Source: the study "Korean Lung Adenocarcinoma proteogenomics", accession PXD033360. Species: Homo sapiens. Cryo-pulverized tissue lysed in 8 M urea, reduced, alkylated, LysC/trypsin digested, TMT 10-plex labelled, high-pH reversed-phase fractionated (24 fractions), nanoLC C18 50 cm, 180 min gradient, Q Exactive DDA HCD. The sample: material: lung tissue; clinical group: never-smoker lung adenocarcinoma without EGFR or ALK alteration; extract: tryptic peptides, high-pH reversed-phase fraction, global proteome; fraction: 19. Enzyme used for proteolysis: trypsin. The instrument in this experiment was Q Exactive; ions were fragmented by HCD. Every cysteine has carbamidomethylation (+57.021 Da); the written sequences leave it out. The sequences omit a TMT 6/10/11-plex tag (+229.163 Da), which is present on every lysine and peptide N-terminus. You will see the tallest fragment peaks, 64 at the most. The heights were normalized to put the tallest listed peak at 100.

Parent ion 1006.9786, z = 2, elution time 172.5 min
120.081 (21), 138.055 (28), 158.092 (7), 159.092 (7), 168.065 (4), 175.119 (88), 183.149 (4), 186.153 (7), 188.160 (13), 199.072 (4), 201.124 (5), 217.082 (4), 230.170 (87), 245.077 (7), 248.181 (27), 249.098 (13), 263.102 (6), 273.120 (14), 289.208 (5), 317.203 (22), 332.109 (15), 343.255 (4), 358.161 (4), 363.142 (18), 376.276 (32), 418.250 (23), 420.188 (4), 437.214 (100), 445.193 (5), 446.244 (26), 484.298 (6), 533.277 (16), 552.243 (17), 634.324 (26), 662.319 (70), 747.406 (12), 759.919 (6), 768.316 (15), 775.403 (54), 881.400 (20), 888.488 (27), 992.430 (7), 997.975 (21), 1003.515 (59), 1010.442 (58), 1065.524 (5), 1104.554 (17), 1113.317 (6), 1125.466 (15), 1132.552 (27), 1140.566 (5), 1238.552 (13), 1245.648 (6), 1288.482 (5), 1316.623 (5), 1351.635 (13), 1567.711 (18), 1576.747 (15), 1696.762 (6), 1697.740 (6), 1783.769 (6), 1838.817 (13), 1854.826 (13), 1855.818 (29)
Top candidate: SESELIDELSEDFDR
Certainty: confident, 99%
PTMs: only the fixed ones
Formula: C82[13C]4H134N19[15N]O35
Precursor mass error: +0.1 ppm
Bonds covered: 12 of 14
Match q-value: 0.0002
From protein: Calpastatin (CAST, P20810)
Protein's organism: Homo sapiens
Neutral mass: 2011.943 Da
Fragment matches: y1 175.119, y3 437.214, y4 552.243, y6 768.316, y7 881.400, y8 1010.442, y9 1125.466, y10 1238.552, y11 1351.635, y13 1567.711, y14 1696.762, b1 317.203, b2 446.244, b3 533.277, b4 662.319, b5 775.403, b6 888.488, b7 1003.515, b8 1132.552, b9 1245.648, b12 1576.747, y1-NH3 158.092, y2-NH3 273.120, y3-NH3 420.188, y8-H2O 992.430, a1 289.208, a2 418.250, a4 634.324, a5 747.406, p-H2O++ 997.975, int(ES-H2O) 199.072, int(LS) 201.124, int(ES) 217.082, int(DE) 245.077, int(DF) 263.102, int(SED) 332.109, int(IDE) 358.161, int(DELS) 445.193, Imm-F 120.081, intact tag 230.170